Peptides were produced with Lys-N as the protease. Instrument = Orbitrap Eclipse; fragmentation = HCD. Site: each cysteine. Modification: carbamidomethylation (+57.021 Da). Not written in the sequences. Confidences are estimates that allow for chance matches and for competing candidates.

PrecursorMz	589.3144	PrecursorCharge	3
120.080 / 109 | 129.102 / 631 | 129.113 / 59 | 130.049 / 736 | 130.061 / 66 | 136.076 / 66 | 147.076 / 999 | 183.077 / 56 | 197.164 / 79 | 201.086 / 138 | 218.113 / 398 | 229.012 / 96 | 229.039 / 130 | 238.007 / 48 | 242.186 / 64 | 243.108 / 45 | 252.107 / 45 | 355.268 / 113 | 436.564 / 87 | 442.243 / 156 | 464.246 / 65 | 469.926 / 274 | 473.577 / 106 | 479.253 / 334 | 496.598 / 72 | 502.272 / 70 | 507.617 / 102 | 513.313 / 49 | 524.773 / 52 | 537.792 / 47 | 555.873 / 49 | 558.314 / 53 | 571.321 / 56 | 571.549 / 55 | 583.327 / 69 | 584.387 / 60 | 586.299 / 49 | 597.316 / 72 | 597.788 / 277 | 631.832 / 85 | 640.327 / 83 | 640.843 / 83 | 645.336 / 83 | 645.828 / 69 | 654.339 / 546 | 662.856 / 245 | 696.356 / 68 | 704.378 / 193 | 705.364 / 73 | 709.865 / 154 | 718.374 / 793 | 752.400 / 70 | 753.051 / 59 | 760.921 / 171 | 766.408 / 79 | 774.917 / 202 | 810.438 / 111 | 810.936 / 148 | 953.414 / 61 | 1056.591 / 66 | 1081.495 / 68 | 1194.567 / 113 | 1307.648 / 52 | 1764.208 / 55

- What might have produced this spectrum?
  KLITQTFSHHNQLAQ, probability 99%

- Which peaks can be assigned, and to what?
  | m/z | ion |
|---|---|
| 120.08 | immonium F |
| 130.05 | y1-NH3 |
| 147.08 | y1 |
| 201.09 | y2-NH3 |
| 218.11 | y2 |
| 242.19 | b2 |
| 243.11 | int(NQ) |
| 252.11 | int(HN) |
| 355.27 | b3 |
| 584.39 | b5 |
| 597.32 | b10++ |
| 645.34 | b11-H2O++ |
| 645.83 | b11-NH3++ |
| 654.34 | b11++ |
| 709.87 | b12-NH3++ |
| 718.37 | b12++ |
| 766.41 | b13-NH3++ |
| 774.92 | b13++ |
| 810.44 | b14++ |
| 810.94 | b14++ M+1 |
| 1056.59 | b9 |

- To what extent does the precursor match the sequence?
  Referenced to the computed m/z of 589.3163, the error is -3.2 ppm.